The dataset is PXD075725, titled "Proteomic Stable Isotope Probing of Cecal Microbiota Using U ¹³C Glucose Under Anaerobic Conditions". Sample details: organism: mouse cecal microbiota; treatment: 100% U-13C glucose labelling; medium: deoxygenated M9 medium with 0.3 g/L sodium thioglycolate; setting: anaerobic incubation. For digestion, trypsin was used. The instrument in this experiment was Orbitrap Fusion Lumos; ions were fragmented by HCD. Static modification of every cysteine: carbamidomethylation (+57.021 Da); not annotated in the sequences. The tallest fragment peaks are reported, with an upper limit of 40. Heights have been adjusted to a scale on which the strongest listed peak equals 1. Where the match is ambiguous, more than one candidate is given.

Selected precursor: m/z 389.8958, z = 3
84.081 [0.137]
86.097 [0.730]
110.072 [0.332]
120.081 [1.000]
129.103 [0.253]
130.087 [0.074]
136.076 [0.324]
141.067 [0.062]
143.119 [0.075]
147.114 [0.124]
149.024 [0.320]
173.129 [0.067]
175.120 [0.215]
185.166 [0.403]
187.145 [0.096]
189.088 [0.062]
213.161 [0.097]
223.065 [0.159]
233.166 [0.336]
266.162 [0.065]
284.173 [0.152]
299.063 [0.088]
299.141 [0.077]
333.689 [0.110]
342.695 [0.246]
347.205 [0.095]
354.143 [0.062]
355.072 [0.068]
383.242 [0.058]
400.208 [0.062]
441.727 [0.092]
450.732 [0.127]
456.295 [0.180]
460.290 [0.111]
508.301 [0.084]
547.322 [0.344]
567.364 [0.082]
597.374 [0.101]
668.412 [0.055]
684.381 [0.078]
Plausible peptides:
  LVADTATLVHK, 0.99
Monoisotopic mass: 1166.6659 Da; Backbone bonds with an ion: 6 of 10
Labelled peaks: 84.081 -> imm. K-NH3, 86.097 -> imm. L/I, 110.072 -> imm. H, 129.103 -> y1-H2O, 130.087 -> y1-NH3, 147.114 -> y1, 185.166 -> a2, 213.161 -> b2, 266.162 -> y2-H2O, 284.173 -> y2, 383.242 -> y3, 597.374 -> y5, 668.412 -> y6